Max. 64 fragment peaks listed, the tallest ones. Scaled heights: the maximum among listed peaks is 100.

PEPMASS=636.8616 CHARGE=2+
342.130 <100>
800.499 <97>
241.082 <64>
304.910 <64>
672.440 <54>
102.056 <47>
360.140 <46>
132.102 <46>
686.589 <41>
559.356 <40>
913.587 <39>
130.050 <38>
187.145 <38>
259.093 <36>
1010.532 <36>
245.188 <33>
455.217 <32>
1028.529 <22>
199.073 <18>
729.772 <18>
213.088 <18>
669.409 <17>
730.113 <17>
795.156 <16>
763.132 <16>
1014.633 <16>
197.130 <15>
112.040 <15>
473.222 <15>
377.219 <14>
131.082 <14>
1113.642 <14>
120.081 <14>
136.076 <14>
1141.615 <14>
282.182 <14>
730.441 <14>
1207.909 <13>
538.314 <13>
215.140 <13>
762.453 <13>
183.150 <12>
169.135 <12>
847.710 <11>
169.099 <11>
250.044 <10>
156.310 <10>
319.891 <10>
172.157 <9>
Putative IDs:
1. [+42.0106]-SETLQLRGTLL (confidence 0.99)
PTMs: acetylation on the N-terminus
Bonds covered: 8 of 10
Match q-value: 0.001
Taxon: Hermetia illucens
Observed mass: 1271.709 Da
Residues the ladder does not order: R7-T9
Marked peaks: {"102.056": "a1", "130.050": "b1", "132.102": "y1", "187.145": "int TL-CO", "197.130": "int TL-H2O", "215.140": "int TL", "241.082": "b2-H2O", "245.188": "y2", "259.093": "b2", "342.130": "b3-H2O", "360.140": "b3", "455.217": "b4-H2O", "473.222": "b4", "559.356": "y5", "672.440": "y6", "800.499": "y7", "913.587": "y8", "1010.532": "b9-H2O", "1014.633": "y9", "1028.529": "b9", "1141.615": "b10"}

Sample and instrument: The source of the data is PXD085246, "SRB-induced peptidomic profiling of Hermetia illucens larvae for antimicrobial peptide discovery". The biological source of the sample is Hermetia illucens. Recorded for this sample: material: whole larvae; time: fifth-instar larvae, 24 h after challenge; treatment: untreated control; extract: 8 M urea lysate, ultrafiltration filtrate (peptides). Which protease was used? None; the peptides were measured undigested. MS/MS on Q Exactive HF-X, fragmentation by HCD.